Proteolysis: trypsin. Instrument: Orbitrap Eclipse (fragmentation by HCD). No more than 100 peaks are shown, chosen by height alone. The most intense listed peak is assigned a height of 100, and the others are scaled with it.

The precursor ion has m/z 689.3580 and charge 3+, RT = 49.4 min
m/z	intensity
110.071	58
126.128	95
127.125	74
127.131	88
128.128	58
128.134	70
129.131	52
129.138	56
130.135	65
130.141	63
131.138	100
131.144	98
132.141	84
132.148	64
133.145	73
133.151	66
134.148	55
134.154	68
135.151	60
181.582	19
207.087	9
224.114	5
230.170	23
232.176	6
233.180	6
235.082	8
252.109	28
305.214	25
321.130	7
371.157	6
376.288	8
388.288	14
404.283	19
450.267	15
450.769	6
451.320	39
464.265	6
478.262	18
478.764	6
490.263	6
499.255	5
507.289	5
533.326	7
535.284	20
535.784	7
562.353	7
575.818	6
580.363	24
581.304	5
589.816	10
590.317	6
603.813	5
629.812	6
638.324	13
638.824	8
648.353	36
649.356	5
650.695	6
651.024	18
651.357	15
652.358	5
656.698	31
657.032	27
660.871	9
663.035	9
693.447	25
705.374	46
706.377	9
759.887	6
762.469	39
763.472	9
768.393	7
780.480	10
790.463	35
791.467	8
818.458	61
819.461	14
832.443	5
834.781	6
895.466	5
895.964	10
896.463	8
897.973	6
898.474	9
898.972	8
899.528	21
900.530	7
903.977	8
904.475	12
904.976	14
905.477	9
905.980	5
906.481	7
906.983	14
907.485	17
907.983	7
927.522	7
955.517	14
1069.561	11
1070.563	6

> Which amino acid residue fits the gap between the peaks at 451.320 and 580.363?
The step is 129.043; glutamate (E) has residue mass 129.043 and matches it.

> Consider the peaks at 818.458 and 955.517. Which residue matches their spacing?
Here the gap is 137.059, a match for histidine (H) with its residue mass of 137.059.

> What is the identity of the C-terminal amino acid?
Lysine, symbol K.

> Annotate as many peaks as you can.
110.071 is imm(H), 126.128 is reporter ion, 127.125 is reporter ion, 127.131 is reporter ion, 128.128 is reporter ion, 128.134 is reporter ion, 129.131 is reporter ion, 129.138 is reporter ion, 130.135 is reporter ion, 130.141 is reporter ion, 131.138 is reporter ion, 131.144 is reporter ion, 132.141 is reporter ion, 132.148 is reporter ion, 133.145 is reporter ion, 133.151 is reporter ion, 134.148 is reporter ion, 134.154 is reporter ion, 135.151 is reporter ion, 224.114 is internal HN-CO, 252.109 is internal HN, 305.214 is whole tag, 376.288 is a1+, 404.283 is b1+, 450.267 is y5-H3PO4++, 450.769 is y5-H3PO4++ M+1, 451.320 is y1+, 478.262 is b6++, 478.764 is b6++ M+1, 499.255 is y5++, 507.289 is y6-H3PO4++, 533.326 is b2+, 535.284 is b7++, 535.784 is b7++ M+1, 562.353 is y2-H2O+, 575.818 is y7-H3PO4++, 580.363 is y2+, 603.813 is b8++, 638.324 is b9-H3PO4++, 638.824 is b9-H3PO4++ M+1, 648.353 is b3+, 649.356 is b3+ M+1, 656.698 is precursor-H3PO4+++, 657.032 is precursor-H3PO4+++ M+1, 660.871 is y9-H3PO4++, 693.447 is y3+, 705.374 is b4+, 706.377 is b4+ M+1, 762.469 is y4-H3PO4+, 763.472 is y4-H3PO4+ M+1, 790.463 is a5+, 791.467 is a5+ M+1, 818.458 is b5+, 819.461 is b5+ M+1, 899.528 is y5-H3PO4+, 900.530 is y5-H3PO4+ M+1, 927.522 is a6+, 955.517 is b6+, 1069.561 is b7+, 1070.563 is b7+ M+1

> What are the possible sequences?
[+304.2071]-VEDGIHNHS[+79.9663]LEK[+304.2071] (99%)

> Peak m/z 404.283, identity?
The signal at m/z 404.283 is annotated b1+: the first residue (V), charge 1+.

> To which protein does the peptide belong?
Suppressor of forked domain-containing protein (PF3D7_0526500, Q8I3K0), residues 562 to 573.